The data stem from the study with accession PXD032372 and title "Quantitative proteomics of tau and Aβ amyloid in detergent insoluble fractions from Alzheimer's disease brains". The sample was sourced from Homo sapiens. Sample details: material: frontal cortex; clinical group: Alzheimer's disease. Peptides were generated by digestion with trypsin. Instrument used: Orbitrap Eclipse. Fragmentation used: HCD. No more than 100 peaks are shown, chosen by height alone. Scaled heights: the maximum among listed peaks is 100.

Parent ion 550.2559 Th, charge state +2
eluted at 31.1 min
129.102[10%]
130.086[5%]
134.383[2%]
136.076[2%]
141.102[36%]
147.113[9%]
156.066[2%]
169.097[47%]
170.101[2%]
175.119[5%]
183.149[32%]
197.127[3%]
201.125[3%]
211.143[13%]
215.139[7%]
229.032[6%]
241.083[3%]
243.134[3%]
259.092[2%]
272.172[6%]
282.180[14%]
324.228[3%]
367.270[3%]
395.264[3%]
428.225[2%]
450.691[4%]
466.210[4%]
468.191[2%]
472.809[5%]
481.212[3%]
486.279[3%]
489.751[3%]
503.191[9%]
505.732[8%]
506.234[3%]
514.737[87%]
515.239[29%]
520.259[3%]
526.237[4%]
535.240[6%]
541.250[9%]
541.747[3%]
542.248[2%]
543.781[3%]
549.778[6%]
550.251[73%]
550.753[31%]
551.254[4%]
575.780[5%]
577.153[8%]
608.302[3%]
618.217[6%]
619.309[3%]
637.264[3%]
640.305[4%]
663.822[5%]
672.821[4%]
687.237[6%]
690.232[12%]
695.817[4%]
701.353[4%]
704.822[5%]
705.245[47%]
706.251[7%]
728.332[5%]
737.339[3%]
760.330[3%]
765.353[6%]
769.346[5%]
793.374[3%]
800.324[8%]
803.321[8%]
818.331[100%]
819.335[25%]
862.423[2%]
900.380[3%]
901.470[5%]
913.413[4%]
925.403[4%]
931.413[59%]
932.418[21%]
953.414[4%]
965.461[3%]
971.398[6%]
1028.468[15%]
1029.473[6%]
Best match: APILSDSSC(+57.02)K with a sodium ion in place of a proton (+21.982 Da) (unlocalised) (fairly high, 90%)
From protein: Serine protease 1 (PRSS1, P00760) | Taxon: Bos taurus | Observed mass: 1098.497 Da
Identified fragments:
147.113: y1
481.212: y4
618.217: y5
705.245: y6
818.331: y7
931.413: y8
466.210: y8++
1028.468: y9
514.737: y9++
169.097: b2
282.180: b3
395.264: b4
619.309: b6
793.374: b8
953.414: b9
129.102: y1-H2O
130.086: y1-NH3
687.237: y6-H2O
800.324: y7-H2O
913.413: y8-H2O
505.732: y9-H2O++
141.102: a2
367.270: a4
925.403: a9
541.250: precursor-H2O++
183.149: internal PI-CO
201.125: internal LS
211.143: internal PI
324.228: internal PIL
170.101: b2 13C
506.234: y9-H2O++ 13C
515.239: y9++ 13C
541.747: precursor-H2O++ 13C
542.248: precursor-H2O++ 13C2
706.251: y6 13C
819.335: y7 13C
932.418: y8 13C
1029.473: y9 13C